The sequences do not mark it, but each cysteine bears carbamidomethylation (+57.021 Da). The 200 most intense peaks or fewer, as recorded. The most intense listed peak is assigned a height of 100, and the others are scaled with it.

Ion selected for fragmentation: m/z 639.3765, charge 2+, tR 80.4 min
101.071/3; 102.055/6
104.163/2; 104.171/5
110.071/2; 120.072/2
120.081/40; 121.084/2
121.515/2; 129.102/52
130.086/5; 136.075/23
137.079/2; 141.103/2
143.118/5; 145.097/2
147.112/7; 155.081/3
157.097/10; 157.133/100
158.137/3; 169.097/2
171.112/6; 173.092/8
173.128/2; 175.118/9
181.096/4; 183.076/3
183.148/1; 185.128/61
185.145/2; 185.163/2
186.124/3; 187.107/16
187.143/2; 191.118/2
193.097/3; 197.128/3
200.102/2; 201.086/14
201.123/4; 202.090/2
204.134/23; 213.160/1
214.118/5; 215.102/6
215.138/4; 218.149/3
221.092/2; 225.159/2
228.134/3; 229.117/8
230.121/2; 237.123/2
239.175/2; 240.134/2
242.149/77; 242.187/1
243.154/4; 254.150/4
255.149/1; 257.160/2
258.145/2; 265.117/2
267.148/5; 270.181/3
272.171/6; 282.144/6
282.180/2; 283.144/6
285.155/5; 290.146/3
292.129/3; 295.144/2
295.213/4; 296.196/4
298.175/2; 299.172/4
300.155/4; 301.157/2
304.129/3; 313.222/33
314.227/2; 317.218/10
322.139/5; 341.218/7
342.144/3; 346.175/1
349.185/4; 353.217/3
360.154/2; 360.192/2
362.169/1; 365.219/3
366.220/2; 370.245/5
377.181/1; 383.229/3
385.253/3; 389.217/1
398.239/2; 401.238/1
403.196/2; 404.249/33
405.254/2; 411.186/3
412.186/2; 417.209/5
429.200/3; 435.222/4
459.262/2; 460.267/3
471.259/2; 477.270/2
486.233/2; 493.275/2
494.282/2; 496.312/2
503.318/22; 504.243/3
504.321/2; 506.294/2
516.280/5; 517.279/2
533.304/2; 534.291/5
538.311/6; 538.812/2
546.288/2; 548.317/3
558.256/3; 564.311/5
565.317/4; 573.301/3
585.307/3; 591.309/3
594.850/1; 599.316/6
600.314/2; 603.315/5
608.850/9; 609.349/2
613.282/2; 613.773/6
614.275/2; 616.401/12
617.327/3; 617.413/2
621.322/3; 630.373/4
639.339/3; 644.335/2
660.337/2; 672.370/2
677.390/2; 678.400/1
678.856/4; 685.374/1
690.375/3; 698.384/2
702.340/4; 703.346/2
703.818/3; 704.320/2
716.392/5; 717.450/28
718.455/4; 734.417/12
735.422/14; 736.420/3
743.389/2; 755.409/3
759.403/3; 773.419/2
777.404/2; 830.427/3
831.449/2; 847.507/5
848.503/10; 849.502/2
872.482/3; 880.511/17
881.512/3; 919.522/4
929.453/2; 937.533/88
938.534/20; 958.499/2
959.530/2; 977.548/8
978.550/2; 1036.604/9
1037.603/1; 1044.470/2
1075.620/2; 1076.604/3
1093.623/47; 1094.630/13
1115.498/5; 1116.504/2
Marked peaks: y1 (147.11), y2 (204.13), y3 (317.22), y4 (404.25), y5 (503.32), y6 (616.40), y7 (717.45), y8 (880.51), y9 (937.53), y10 (1036.60), y11 (1093.62), b2 (185.13), b3 (242.15), b4 (341.22), b5 (398.24), y1-18 (129.10), y1-17 (130.09), y2-18 (186.12), y2-17 (187.11), y9-18 (919.52), y9-18(2+) (460.27), y11-18 (1075.62), y11-17 (1076.60), y11-18(2+) (538.31), y12-18(2+) (594.85), b7-18 (644.34), a2 (157.13), a4 (313.22), a5 (370.25), precursor-18(2+) (630.37), int. LG-28 (143.12), int. GV (157.10), int. LG (171.11), int. SI-28 (173.13), int. IV-28 (185.16), int. TI-28 (187.14), int. GY-28 (193.10), int. TI-18 (197.13), int. SI (201.12), int. IV (213.16), int. GVG (214.12), int. TI (215.14), int. GY (221.09), int. YT-28 (237.12), int. SIG-18 (240.13), int. SIG (258.15), int. YT (265.12), int. LGV (270.18), int. GYT-18 (304.13), int. GYT (322.14), int. GVGY (377.18), int. TIVS (401.24), int. GYTI (435.22), int. YTIV (477.27), imm(Y) (136.08), imm(Y) iso1 (137.08), a2 iso1 (158.14), b3 iso1 (243.15), a4 iso1 (314.23), y4 iso1 (405.25), y5 iso1 (504.32), y11-18(2+) iso1 (538.81), y7 iso1 (718.46), y8 iso1 (881.51), y9 iso1 (938.53), y10 iso1 (1037.60), y11 iso1 (1094.63)
Rank 1: ALGVGYTIVSIGK, very high
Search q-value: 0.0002; Neutral mass: 1276.738 Da

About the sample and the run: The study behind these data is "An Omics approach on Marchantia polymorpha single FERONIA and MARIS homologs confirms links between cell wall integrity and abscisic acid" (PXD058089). Biological source: Marchantia polymorpha. The protease used was trypsin. Instrument: Q Exactive Plus; fragmentation: HCD.